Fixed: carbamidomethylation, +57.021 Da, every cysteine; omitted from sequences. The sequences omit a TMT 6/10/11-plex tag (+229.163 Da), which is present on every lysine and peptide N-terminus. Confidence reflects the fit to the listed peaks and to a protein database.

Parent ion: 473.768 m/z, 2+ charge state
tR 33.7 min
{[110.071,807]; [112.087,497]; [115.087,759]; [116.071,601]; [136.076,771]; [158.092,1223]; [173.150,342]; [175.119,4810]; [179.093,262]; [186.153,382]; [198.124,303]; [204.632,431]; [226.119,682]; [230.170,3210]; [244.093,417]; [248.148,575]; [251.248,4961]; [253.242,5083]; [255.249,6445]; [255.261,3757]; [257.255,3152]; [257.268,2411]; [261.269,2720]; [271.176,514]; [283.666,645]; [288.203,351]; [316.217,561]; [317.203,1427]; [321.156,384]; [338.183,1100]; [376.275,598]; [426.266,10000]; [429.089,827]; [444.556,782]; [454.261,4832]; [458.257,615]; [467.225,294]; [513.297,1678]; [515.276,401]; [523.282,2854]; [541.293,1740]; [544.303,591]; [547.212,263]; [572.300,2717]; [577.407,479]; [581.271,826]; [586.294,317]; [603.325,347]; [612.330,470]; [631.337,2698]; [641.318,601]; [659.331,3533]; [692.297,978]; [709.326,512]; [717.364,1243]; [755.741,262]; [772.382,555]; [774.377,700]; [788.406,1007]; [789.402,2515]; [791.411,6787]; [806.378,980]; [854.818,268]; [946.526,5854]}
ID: GGGGGGSIR (confidence 90%)
Modifications: only the fixed ones
Backbone bonds with an ion: 6 of 8
Precursor neutral mass: 945.521 Da
Fragment matches: {"y1": 175.119, "y2": 288.203, "y7": 603.325, "b4": 458.257, "b5": 515.276, "b6": 572.300, "b7": 659.331, "y1-NH3": 158.092, "y2-NH3": 271.176, "y7-NH3": 586.294, "b7-H2O": 641.318, "a2": 316.217, "a6": 544.303, "a7": 631.337, "parent": 946.526, "Imm-R-NH3": 112.087, "intact tag": 230.170}

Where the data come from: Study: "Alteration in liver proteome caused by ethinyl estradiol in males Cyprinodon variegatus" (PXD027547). The sample was obtained from Cyprinodon variegatus. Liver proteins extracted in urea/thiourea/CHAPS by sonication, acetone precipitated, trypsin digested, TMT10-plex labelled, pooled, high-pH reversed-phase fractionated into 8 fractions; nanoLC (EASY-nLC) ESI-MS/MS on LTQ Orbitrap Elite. Sample conditions: run type: fraction series; material: liver; sex: male; TMT mix: 5 ethinyl estradiol 100 ng/L pools and 5 solvent control (DMSO) pools; time: 7 days exposure. Proteins were cut into peptides with trypsin. The instrument in this experiment was LTQ Orbitrap Elite.